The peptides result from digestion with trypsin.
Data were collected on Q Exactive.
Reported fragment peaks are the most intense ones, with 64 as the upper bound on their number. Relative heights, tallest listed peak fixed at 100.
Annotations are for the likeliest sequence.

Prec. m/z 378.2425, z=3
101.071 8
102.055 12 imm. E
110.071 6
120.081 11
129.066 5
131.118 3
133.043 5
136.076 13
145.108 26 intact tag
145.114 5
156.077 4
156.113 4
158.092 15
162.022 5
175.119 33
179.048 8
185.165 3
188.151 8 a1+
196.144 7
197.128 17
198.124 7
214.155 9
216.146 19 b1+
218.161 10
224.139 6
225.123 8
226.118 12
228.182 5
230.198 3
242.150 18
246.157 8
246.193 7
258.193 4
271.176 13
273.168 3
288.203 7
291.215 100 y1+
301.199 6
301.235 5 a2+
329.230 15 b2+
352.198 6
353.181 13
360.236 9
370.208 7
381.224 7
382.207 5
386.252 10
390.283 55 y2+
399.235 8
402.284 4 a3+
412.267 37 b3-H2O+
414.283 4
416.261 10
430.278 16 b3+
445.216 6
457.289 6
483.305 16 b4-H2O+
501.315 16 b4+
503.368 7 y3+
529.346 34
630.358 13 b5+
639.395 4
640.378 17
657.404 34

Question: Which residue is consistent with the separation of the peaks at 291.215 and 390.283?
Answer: Subtraction gives 99.068, which matches the residue mass of valine (V) (99.068).

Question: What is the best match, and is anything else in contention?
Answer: (itraq4)-ALTAEIVK(itraq4)
How sure: 0.99

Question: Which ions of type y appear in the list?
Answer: y1, y2 and y3.

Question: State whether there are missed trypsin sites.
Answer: No missed cleavages.